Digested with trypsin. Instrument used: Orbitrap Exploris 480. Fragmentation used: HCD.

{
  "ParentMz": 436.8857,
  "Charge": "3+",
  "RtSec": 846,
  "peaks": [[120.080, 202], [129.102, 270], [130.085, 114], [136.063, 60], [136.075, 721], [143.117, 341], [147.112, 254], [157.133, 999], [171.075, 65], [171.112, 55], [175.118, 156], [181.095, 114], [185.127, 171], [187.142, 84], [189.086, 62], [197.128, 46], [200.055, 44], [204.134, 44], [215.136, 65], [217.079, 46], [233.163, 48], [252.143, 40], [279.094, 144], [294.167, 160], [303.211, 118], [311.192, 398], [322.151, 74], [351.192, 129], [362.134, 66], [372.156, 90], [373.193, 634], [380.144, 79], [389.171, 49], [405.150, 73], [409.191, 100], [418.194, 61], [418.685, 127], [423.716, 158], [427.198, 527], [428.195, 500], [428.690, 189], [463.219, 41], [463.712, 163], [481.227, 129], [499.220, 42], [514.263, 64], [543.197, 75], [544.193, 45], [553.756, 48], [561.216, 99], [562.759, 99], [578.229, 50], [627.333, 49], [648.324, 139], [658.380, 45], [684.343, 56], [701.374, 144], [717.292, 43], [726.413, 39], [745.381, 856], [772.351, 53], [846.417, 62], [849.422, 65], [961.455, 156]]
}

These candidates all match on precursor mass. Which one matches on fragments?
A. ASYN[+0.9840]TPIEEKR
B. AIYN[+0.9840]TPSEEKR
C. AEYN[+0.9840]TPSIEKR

B, that is, AIYN[+0.9840]TPSEEKR. Match counts for b and y ions: 2 for A, 12 for B and 2 for C.

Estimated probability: 99%
Fragment assignments: 157.133 a2; 745.381 y6; 136.075 immonium Y; 373.193 y6²⁺; 185.127 b2; 423.716 y7²⁺; 175.118 y1; 961.455 y8; 279.094 internal YN[+0.9840]; 648.324 y5; 481.227 y8²⁺; 303.211 y2; 562.759 y9²⁺; 380.144 internal YN[+0.9840]T; 362.134 internal YN[+0.9840]T-H2O; 189.086 internal N[+0.9840]T-CO; 846.417 y7; 553.756 y9-H2O²⁺; 217.079 internal N[+0.9840]T; 463.219 b4